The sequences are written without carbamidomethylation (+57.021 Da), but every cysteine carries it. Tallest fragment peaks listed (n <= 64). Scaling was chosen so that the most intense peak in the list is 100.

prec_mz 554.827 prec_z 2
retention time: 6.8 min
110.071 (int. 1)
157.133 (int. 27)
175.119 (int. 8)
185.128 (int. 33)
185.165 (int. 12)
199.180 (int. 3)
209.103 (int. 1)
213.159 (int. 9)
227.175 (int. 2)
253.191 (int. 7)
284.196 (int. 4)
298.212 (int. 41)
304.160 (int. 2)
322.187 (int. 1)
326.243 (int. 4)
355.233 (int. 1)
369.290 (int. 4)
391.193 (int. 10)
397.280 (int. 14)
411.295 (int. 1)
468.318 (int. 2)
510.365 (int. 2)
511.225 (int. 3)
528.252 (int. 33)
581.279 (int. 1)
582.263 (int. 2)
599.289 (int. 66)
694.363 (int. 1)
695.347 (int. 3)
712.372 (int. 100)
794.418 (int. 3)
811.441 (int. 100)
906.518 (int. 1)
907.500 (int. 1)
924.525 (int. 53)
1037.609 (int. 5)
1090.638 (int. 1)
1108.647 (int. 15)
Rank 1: ALIVLAHSER
Confidence: almost certain, 99%
PTMs: none
Elemental formula: C49H85N15O14
Theoretical neutral mass: 1107.6400 Da
Matched intensity: 97%
Cleavages seen: 9 of 9
Order not fixed by the main ion series: none
Identified fragments: Imm-H (110.071), a(2) (157.133), y(1) (175.119), b(2) (185.128), int. IV-CO (185.165), int. LI-CO (199.180), int. AH (209.103), int. IV (213.159), int. LI (227.175), int. VLA (284.196), b(3) (298.212), y(2) (304.160), int. LAH (322.187), int. LIV (326.243), y(3) (391.193), b(4) (397.280), b(5) (510.365), y(4)-NH3 (511.225), y(4) (528.252), y(5)-H2O (581.279), y(5)-NH3 (582.263), y(5) (599.289), y(6)-H2O (694.363), y(6)-NH3 (695.347), y(6) (712.372), y(7)-NH3 (794.418), y(7) (811.441), y(8)-H2O (906.518), y(8)-NH3 (907.500), y(8) (924.525), y(9) (1037.609), prec (1108.647)

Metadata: Recorded for this sample: material: cells. Enzymatic digestion was performed using trypsin. The measurements were made on Orbitrap Fusion Lumos.